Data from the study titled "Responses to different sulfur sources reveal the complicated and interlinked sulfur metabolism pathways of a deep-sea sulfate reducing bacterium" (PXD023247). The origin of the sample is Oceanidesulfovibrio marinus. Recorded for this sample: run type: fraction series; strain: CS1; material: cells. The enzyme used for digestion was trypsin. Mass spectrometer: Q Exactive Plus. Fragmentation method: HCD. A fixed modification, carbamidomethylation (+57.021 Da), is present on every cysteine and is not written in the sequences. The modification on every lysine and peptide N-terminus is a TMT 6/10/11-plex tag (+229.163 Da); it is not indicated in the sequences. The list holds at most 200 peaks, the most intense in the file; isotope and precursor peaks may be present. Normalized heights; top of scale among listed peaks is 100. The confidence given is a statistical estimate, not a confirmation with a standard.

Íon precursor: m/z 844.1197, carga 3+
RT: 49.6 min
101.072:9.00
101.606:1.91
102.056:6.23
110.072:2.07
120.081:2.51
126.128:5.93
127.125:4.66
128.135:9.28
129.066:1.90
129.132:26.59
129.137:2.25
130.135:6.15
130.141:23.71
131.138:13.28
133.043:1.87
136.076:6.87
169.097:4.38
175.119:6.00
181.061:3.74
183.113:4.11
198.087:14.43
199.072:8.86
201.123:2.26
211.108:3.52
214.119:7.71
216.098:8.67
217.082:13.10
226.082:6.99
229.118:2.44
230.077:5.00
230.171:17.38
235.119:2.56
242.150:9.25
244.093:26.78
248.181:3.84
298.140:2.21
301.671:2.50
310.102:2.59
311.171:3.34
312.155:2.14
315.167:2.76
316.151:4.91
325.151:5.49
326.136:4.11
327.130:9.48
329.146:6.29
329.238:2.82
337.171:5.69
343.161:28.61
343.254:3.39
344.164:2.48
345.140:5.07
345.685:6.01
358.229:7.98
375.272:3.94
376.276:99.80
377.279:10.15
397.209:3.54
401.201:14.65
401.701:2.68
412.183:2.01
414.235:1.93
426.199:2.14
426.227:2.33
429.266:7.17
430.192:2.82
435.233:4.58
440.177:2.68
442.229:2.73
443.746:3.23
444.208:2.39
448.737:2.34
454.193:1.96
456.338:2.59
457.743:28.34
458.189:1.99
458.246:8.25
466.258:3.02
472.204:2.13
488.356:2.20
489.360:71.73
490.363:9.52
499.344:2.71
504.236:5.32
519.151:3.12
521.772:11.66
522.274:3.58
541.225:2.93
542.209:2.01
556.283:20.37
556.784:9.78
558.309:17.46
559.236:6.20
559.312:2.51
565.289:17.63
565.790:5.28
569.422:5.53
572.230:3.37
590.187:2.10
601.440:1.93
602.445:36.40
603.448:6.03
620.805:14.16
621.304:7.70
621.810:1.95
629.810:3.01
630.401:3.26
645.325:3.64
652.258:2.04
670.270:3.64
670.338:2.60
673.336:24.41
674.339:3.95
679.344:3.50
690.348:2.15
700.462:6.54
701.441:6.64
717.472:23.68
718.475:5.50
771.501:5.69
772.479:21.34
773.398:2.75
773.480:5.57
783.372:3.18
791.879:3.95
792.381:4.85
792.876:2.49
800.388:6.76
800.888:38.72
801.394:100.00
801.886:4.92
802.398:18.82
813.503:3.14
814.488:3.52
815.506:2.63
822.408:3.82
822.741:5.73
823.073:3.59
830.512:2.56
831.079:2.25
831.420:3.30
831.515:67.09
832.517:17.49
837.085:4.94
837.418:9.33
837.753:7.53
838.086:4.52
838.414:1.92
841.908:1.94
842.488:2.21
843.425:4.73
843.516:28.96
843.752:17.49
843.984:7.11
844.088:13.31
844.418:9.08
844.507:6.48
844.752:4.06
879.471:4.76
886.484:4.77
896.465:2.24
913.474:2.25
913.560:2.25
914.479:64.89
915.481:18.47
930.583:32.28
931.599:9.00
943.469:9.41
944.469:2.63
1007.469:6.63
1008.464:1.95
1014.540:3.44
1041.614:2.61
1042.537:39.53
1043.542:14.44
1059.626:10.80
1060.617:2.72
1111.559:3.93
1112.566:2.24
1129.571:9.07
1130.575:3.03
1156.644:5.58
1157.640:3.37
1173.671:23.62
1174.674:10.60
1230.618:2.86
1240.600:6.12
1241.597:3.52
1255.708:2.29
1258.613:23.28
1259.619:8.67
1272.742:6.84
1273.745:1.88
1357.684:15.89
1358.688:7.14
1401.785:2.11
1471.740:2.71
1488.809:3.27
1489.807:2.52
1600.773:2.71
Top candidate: QAEDQIQSEVNEVNDLLK (99%)
Modified residues: only the fixed ones
Formula: C102[13C]8H182N26[15N]2O39
Theoretical neutral mass: 2529.3328 Da
Precursor mass error: +1.8 ppm
Bonds covered: 17 of 17
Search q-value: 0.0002
Organism: Oceanidesulfovibrio marinus
Residues the ladder does not order: none
What each peak is: {"101.072": "imm Q", "102.056": "imm E", "126.128": "reporter ion", "127.125": "reporter ion", "128.135": "reporter ion", "129.132": "reporter ion", "129.137": "reporter ion", "130.135": "reporter ion", "130.141": "reporter ion", "131.138": "reporter ion", "198.087": "internal QS-H2O", "199.072": "internal SE-H2O", "201.123": "internal EV-CO", "211.108": "internal EV-H2O", "214.119": "internal VN", "216.098": "internal QS", "217.082": "internal SE", "229.118": "internal EV", "230.077": "internal ND", "230.171": "intact tag", "242.150": "internal QI", "244.093": "internal DQ", "298.140": "internal SEV-H2O", "316.151": "internal SEV", "325.151": "internal EVN-H2O", "327.130": "internal QSE-H2O", "329.146": "internal VND", "343.161": "internal EVN", "344.164": "internal EVN M+1", "345.140": "internal QSE", "358.229": "b1", "376.276": "y1", "377.279": "y1 M+1", "429.266": "b2", "430.192": "internal SEVN", "442.229": "internal VNEV", "444.208": "internal QSEV", "458.189": "internal EVND", "472.204": "internal EVNE", "489.360": "y2", "490.363": "y2 M+1", "558.309": "b3", "559.312": "b3 M+1", "602.445": "y3", "603.448": "y3 M+1", "673.336": "b4", "674.339": "b4 M+1", "717.472": "y4", "718.475": "y4 M+1", "773.398": "a5", "801.394": "b5", "802.398": "b5 M+1", "813.503": "y5-H2O", "814.488": "y5-NH3", "831.515": "y5", "832.517": "y5 M+1", "886.484": "a6", "896.465": "b6-H2O", "913.560": "y6-NH3", "914.479": "b6", "915.481": "b6 M+1", "930.583": "y6", "1014.540": "a7", "1041.614": "y7-H2O", "1042.537": "b7", "1043.542": "b7 M+1", "1059.626": "y7", "1111.559": "b8-H2O", "1112.566": "b8-H2O M+1", "1129.571": "b8", "1130.575": "b8 M+1", "1156.644": "y8-NH3", "1157.640": "y8-NH3 M+1", "1173.671": "y8", "1174.674": "y8 M+1", "1230.618": "a9", "1240.600": "b9-H2O", "1241.597": "b9-H2O M+1", "1255.708": "y9-NH3", "1258.613": "b9", "1259.619": "b9 M+1", "1272.742": "y9", "1273.745": "y9 M+1", "1357.684": "b10", "1358.688": "b10 M+1", "1401.785": "y10", "1488.809": "y11", "1489.807": "y11 M+1", "1600.773": "b12"}